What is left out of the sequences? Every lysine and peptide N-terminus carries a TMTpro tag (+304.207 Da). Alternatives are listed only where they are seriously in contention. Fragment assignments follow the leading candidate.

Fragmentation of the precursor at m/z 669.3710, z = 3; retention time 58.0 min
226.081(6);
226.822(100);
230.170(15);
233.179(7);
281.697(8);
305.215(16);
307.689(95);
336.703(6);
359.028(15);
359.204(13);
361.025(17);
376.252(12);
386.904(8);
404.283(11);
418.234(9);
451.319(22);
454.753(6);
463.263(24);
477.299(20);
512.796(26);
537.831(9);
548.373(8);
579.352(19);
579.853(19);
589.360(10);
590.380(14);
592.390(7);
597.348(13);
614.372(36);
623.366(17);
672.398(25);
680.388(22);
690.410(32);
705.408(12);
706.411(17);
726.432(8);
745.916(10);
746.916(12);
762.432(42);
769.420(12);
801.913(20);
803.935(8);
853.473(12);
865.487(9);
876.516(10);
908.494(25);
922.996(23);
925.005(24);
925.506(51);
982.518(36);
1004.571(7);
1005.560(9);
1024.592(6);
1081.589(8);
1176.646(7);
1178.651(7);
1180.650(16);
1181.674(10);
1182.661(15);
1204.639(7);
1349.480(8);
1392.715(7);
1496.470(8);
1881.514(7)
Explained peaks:
- y3, 359.204
- y5, 614.372
- y5^2, 307.689
- y8, 925.506
- y8^2, 463.263
- y9, 1024.592
- y9^2, 512.796
- y15^2, 801.913
- b1, 404.283
- b4, 589.360
- b5, 690.410
- b6, 853.473
- b7, 982.518
- b8, 1081.589
- b9, 1178.651
- b11, 1392.715
- y5-NH3, 597.348
- y8-NH3, 908.494
- y8-NH3^2, 454.753
- b5-H2O, 672.398
- cleaved tag, 305.215
Top hit: VGGATYQ[+0.9840]VPVDVRPSR
Estimated probability: 99%
PTMs: deamidation on Q7
Calculated monoisotopic mass: 2005.0917 Da
Intensity explained: 43%
Bonds covered: 9 of 15
Protein: Small ribosomal subunit protein uS7 (rpsG, Q6MJ12)
Location: 81-96
Species: Bdellovibrio bacteriovorus
Neutral mass: 2005.091 Da
Order taken from the database: G2-A4, V10-D11, V12-R13, P14-R16

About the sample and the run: Proteolytic enzyme: trypsin. Source instrument: Orbitrap Fusion Lumos.